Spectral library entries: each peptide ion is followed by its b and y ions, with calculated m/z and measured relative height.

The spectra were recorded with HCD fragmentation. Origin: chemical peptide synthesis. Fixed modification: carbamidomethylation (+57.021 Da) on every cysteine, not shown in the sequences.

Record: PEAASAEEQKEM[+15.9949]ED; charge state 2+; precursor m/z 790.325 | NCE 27
227.103 92 b2
263.087 9 y2
298.140 100 b3
369.177 77 b4
410.123 26 y3
456.209 29 b5
527.246 19 b6
539.165 10 y4
585.767 7 b11 2+
656.289 29 b7
659.285 47 b12 2+
667.260 33 y5
677.277 5 y12 2+
723.806 57 b13 2+
741.799 3 y13 2+
785.331 20 b8
795.319 26 y6
913.390 20 b9
924.362 32 y7
1041.485 12 b10
1053.404 45 y8
1124.441 39 y9
1170.527 16 b11
1211.473 57 y10
1282.510 30 y11
1317.563 6 b12
1353.547 48 y12
1482.590 7 y13

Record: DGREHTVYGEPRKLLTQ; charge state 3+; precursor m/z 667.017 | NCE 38
147.076 100 y1
173.056 2 b2
248.124 38 y2
298.133 33 b5 2+
329.157 11 b3
348.657 69 b6 2+
398.191 10 b7 2+
428.274 7 y7 2+
458.199 10 b4
479.723 3 b8 2+
508.233 4 b9 2+
595.258 30 b5
696.306 14 b6
699.331 7 b12 2+
763.379 20 b13 2+
795.374 11 b7
819.921 11 b14 2+
855.541 25 y7
876.463 9 b15 2+
958.438 3 b8
1015.459 3 b9
1041.605 14 y9
1144.502 15 b10
1204.668 12 y10

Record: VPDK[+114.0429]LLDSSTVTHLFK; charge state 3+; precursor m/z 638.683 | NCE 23
147.113 61 y1
197.128 14 b2
294.181 28 y2
323.190 11 y5 2+
372.724 11 y6 2+
390.734 14 b6 2+
407.265 11 y3
423.248 25 y7 2+
448.248 28 b7 2+
466.764 17 y8 2+
491.764 19 b8 2+
510.280 69 y9 2+
535.280 14 b9 2+
544.324 22 y4
554.293 17 b4
567.793 47 y10 2+
585.804 22 b10 2+
624.335 33 y11 2+
635.338 11 b11 2+
645.372 100 y5
667.377 11 b5
680.877 17 y12 2+
685.862 11 b12 2+
744.440 56 y6
754.391 22 b13 2+
780.461 14 b6
801.946 11 y13 2+
810.933 39 b14 2+
845.488 50 y7
859.460 42 y14 2+
884.467 53 b15 2+
895.488 39 b7
907.986 81 y15 2+
932.520 28 y8
982.520 8 b8
1019.552 14 y9
1134.579 17 y10